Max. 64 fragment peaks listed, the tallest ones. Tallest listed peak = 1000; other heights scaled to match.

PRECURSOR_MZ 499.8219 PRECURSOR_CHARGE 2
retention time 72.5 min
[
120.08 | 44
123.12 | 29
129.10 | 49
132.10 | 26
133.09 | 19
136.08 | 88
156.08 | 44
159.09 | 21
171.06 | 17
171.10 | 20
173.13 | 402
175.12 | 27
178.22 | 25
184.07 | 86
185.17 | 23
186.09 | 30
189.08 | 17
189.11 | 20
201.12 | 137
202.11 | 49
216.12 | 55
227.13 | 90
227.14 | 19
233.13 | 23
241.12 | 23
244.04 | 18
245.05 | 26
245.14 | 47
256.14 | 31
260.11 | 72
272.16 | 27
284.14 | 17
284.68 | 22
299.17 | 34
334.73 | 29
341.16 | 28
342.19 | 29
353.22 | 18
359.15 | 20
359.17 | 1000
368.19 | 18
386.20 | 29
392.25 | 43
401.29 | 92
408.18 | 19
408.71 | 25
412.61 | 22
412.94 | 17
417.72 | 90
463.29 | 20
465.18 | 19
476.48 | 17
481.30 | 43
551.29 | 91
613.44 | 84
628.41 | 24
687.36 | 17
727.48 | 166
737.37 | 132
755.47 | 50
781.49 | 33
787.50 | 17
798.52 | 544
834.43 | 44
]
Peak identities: 175.12 y1; 401.29 y3; 613.44 y5; 727.48 y6; 798.52 y7; 201.12 b2; 272.16 b3; 386.20 b4; 781.49 y7-NH3; 368.19 b4-H2O; 173.13 a2; 299.17 int IAN
Top hit: SIANLVILR
Confidence in the match: 99%
Formula: C45H83N13O12
Error: +0.8 ppm
Cleavages seen: 5 of 8

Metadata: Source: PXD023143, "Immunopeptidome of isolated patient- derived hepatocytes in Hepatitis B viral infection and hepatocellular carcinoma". Taxon: Homo sapiens. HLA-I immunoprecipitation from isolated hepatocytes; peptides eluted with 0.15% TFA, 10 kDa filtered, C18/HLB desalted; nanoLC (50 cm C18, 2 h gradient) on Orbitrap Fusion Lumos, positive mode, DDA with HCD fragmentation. Conditions of this sample: extract: HLA-I bound peptides (immunoprecipitation). No enzymatic digestion preceded the measurement of these peptides. Fragment spectra were generated by HCD and measured on Orbitrap Fusion Lumos.